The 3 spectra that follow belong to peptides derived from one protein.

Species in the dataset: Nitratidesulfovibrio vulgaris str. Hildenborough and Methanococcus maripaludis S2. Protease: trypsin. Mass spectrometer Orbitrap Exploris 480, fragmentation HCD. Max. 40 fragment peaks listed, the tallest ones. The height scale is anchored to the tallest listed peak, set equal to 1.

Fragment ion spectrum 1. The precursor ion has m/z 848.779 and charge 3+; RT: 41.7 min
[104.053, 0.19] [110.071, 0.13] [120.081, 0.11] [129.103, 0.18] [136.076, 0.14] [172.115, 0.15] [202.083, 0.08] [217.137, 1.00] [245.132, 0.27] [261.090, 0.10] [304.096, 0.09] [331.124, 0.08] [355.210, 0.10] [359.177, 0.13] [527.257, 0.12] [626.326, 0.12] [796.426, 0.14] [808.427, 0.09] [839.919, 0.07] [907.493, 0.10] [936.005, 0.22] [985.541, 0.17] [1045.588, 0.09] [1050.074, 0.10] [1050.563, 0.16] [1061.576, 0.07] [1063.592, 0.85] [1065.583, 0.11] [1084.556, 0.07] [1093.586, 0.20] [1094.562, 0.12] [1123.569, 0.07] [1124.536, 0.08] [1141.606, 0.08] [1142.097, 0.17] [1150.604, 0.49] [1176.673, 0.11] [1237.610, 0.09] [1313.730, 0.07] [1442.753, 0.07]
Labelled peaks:
| m/z | ion |
|---|---|
| 355.210 | y3 +HAK |
| 527.257 | y5 +GD |
| 626.326 | y6 +V |
| 796.426 | y8 +AV |
| 1063.592 | y11 +PGI |
| 1176.673 | y12 +L |
| 1313.730 | y13 +H |
| 936.005 | y18²⁺ |
| 985.541 | y19²⁺ +V |
| 1050.074 | y20²⁺ +E |
| 1093.586 | y21²⁺ +S |
| 1150.604 | y22²⁺ +N |
| 245.132 | b2 +MI |
| 359.177 | b3 +N |
| 129.103 | y1-H2O |
| 1045.588 | y11-H2O |
| 1141.606 | y22-H2O²⁺ |
| 1142.097 | y22-NH3²⁺ |
| 217.137 | a2 |
| 202.083 | NS internal |
| 331.124 | NSE internal |
| 104.053 | Imm-M |
| 110.071 | Imm-H |
Candidates:
- MINSEVTDLVEHLPGIAVVGDHAK (very high, 99%)

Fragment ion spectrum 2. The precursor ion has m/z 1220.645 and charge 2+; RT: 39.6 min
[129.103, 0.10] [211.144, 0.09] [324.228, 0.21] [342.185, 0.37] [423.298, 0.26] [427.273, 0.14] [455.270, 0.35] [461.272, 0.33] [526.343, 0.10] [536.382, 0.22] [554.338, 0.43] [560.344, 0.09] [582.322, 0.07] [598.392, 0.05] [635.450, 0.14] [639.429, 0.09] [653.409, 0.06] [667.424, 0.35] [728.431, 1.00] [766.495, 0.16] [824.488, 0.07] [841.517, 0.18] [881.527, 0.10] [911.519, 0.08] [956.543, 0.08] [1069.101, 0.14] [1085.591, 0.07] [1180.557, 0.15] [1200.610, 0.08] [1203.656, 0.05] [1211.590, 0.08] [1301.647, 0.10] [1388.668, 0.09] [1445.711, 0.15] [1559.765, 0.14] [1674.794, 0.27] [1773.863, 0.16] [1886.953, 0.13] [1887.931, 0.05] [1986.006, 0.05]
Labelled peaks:
| m/z | ion |
|---|---|
| 461.272 | y4 |
| 560.344 | y5 +V |
| 728.431 | y7 +PA |
| 841.517 | y8 +I |
| 956.543 | y9 +D |
| 1085.591 | y10 +E |
| 1200.610 | y11 +D |
| 1301.647 | y12 +T |
| 1388.668 | y13 +S |
| 1445.711 | y14 +G |
| 1559.765 | y15 +N |
| 1674.794 | y16 +D |
| 1773.863 | y17 +V |
| 1886.953 | y18 +L |
| 1986.006 | y19 +V |
| 342.185 | b3 +MPL |
| 455.270 | b4 +I |
| 554.338 | b5 +V |
| 667.424 | b6 +L |
| 766.495 | b7 +V |
| 881.527 | b8 +D |
| 129.103 | y1-H2O |
| 824.488 | y8-NH3 |
| 427.273 | a4 |
| 526.343 | a5 |
| 639.429 | a6 |
| 211.144 | PL internal |
| 324.228 | PLI internal |
| 423.298 | PLIV internal |
| 536.382 | PLIVL internal |
| 582.322 | PAVSQV internal |
| 635.450 | PLIVLV internal |
Candidates:
- MPLIVLVDNGSTDEDIPAVSQVK (very high, 99%)

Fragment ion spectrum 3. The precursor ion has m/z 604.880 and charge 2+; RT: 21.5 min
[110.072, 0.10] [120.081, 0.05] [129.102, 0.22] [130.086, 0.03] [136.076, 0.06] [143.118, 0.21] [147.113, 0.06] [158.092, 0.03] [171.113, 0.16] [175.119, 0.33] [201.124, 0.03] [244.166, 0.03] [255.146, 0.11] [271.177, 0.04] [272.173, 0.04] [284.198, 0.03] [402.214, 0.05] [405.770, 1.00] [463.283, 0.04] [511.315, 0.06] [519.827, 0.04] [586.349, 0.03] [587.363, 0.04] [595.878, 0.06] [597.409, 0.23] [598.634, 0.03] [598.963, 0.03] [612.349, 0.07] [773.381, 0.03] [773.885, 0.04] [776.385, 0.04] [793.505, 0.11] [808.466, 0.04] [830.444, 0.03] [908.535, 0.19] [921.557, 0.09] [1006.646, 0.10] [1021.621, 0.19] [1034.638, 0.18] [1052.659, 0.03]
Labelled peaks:
| m/z | ion |
|---|---|
| 175.119 | y1 +R |
| 597.409 | y5 |
| 405.770 | y7²⁺ +GR |
| 463.283 | y8²⁺ +D |
| 519.827 | y9²⁺ +L |
| 171.113 | b2 +AV |
| 284.198 | b3 +L |
| 612.349 | b6 +DGR |
| 808.466 | b8 +PV |
| 921.557 | b9 +I |
| 1034.638 | b10 +I |
| 158.092 | y1-NH3 |
| 271.177 | y2-NH3 |
| 793.505 | y7-NH3 |
| 908.535 | y8-NH3 |
| 1021.621 | y9-NH3 |
| 511.315 | y9-NH3²⁺ |
| 143.118 | a2 |
| 1006.646 | a10 |
| 595.878 | parent-H2O²⁺ |
Candidates:
- AVLDGRPVIIR (very high, 99%)

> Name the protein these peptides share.
Phosphoesterase, RecJ-like:RNA binding S1:OB-fold nucleic acid binding domain Related protein (MMP1314, Q6LXN5, Methanococcus maripaludis).

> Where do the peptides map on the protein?
AVLDGRPVIIR (359-369), MPLIVLVDNGSTDEDIPAVSQVK (438-460), MINSEVTDLVEHLPGIAVVGDHAK (515-538).

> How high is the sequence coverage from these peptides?
Residues covered: 58; residues in the protein: 761; coverage: 8%.